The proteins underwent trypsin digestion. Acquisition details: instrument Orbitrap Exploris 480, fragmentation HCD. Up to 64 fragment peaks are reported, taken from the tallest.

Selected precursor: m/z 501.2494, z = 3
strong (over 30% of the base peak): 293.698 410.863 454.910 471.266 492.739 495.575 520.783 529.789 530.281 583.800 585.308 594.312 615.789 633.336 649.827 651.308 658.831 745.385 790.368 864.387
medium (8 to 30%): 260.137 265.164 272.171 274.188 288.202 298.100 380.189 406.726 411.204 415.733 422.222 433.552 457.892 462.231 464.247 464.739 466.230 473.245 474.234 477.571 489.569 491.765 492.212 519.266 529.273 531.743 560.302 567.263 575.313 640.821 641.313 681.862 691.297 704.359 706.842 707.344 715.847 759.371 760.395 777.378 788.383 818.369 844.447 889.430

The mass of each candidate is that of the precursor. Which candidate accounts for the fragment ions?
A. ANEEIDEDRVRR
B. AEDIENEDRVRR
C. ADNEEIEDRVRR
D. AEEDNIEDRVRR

A.

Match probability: 0.99
Identified fragments: 293.698: y4++; 415.733: y6++; 473.245: y7++; 529.789: y8++; 594.312: y9++; 658.831: y10++; 715.847: y11++; 477.571: y11+++; 406.726: y6-H2O++; 464.247: y7-H2O++; 464.739: y7-NH3++; 520.783: y8-H2O++; 585.308: y9-H2O++; 649.827: y10-H2O++; 706.842: y11-H2O++; 707.344: y11-NH3++; 298.100: b3-NH3; 495.575: parent-NH3+++